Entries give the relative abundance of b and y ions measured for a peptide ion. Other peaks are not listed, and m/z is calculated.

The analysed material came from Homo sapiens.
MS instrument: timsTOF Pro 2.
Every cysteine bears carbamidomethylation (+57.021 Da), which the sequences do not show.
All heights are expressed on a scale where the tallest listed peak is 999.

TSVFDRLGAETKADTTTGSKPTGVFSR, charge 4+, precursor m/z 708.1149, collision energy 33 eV
382.208 438 y7 2+
508.288 701 y4
565.309 368 y5
568.807 946 y11 2+
666.357 683 y6
669.854 193 y13 2+
706.352 999 b6
746.376 754 b14 2+
762.886 193 y15 2+
763.410 421 y7
877.458 456 y17 2+
941.979 543 y18 2+
947.495 771 b9
969.974 911 b19 2+
1034.021 736 b20 2+
1136.606 946 y11
1161.582 438 b23 2+

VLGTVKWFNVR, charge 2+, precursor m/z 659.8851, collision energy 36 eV
371.229 759 b4
388.230 518 y3
535.299 831 y4
721.378 879 y5
849.473 999 y6
948.541 470 y7
1049.589 132 y8
1106.611 602 y9

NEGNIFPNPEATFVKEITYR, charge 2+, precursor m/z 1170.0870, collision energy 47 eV
415.157 999 b4
552.314 490 y4
809.452 434 y6
1055.588 603 y8
1453.769 942 y12
1664.864 226 y14

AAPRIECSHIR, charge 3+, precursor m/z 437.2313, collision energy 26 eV
336.666 999 y5 2+
425.262 193 y3
512.294 741 y4
584.306 838 y9 2+
619.825 403 y10 2+
672.325 387 y5
801.367 467 y6
885.425 177 b8
914.451 870 y7

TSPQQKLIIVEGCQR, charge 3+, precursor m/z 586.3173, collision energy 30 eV
260.618 999 y4 2+
374.674 612 y6 2+
463.208 354 y3
520.230 854 y4
649.272 387 y5
748.341 758 y6
783.436 370 b7
784.932 886 y13 2+
861.425 161 y7
1087.593 161 y9

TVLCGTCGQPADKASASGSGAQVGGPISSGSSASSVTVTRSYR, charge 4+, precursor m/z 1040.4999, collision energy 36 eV
792.338 272 b7
921.471 443 y18 2+
924.914 397 b19 2+
949.982 522 y19 2+
953.425 227 b20 2+
978.493 636 y20 2+
988.944 136 b21 2+
1028.027 465 y21 2+
1052.973 477 b22 2+
1092.056 477 y22 2+
1102.507 329 b23 2+
1127.575 318 y23 2+
1131.018 999 b24 2+
1156.085 579 y24 2+
1199.601 193 y25 2+
1228.112 284 y26 2+
1264.597 693 b27 2+
1271.628 715 y27 2+
1308.113 114 b28 2+
1351.629 500 b29 2+
1617.736 250 b16

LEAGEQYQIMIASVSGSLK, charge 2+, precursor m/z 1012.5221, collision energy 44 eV
491.282 599 y5
500.235 262 b5
590.351 512 y6
628.294 375 b6
677.383 549 y7
748.420 150 y8
791.357 150 b7
861.504 999 y9
919.416 450 b8
992.544 325 y10
1032.500 137 b9
1105.629 287 y11
1233.687 125 y12
1276.624 649 b11
1396.750 362 y13
1524.809 287 y14

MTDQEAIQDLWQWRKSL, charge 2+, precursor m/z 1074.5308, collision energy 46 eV
605.224 845 b5
676.261 922 b6
689.409 711 y5
789.345 749 b7
817.468 768 y6
917.403 960 b8
1003.547 423 y7
1116.631 519 y8
1359.717 999 y10

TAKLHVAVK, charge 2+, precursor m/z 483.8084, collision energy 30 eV
317.218 846 y3
416.287 569 y4
551.330 999 b5
553.346 333 y5
666.430 763 y6
794.525 347 y7